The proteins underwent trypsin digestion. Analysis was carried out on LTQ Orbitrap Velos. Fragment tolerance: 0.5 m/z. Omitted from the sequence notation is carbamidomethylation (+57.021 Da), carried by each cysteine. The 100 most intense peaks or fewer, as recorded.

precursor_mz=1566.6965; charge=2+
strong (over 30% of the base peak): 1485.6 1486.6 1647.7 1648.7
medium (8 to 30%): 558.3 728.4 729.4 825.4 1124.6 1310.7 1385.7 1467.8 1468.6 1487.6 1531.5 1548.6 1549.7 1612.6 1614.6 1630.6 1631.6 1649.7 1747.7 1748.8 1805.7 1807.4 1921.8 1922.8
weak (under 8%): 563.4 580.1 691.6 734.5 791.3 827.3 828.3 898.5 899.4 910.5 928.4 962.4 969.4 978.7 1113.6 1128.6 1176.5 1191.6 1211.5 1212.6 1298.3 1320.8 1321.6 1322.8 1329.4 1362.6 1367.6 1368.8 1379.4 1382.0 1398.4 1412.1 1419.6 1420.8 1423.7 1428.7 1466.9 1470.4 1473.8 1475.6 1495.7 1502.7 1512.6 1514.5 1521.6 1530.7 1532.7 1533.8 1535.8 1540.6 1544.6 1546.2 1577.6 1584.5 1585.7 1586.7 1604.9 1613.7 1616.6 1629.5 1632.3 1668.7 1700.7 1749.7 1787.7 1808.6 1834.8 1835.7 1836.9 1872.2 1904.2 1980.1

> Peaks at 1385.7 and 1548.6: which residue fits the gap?
gap=162.9; residue=tyrosine (Y); residue mass=163.1

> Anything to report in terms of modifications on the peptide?
No reportable modification.

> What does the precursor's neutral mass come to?
Take the m/z, subtract 1.00728, multiply what remains by 2, and you get 3131.378 Da.

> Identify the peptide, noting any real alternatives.
#1 FNLLDENDYSSSYVGTDDQAAVGITYQF (0.99)

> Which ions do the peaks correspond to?
m/z 1485.6: y14
m/z 1647.7: b14
m/z 1486.6: y14+i
m/z 1648.7: b14+i
m/z 1630.6: b14-NH3
m/z 1747.7: y16
m/z 1531.5: b13-NH3
m/z 1468.6: y14-NH3
m/z 1748.8: y16+i
m/z 1124.6: b9
m/z 1549.7: b13+i
m/z 1548.6: b13
m/z 1922.8: y18+i
m/z 1385.7: b12
m/z 728.4: y6
m/z 1805.7: b16
m/z 1921.8: y18
m/z 1631.6: b14-NH3+i
m/z 558.3: y4
m/z 1835.7: y17+i
m/z 1834.8: y17
m/z 1428.7: y13
m/z 898.5: y8
m/z 827.3: y7
m/z 1367.6: b12-H2O
m/z 1212.6: y11
m/z 1532.7: b13-NH3+i
m/z 969.4: y9
m/z 1530.7: b13-H2O
m/z 1787.7: b16-H2O
m/z 1211.5: b10
m/z 1629.5: b14-H2O

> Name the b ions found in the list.
b9, b10, b12, b13, b14 and b16.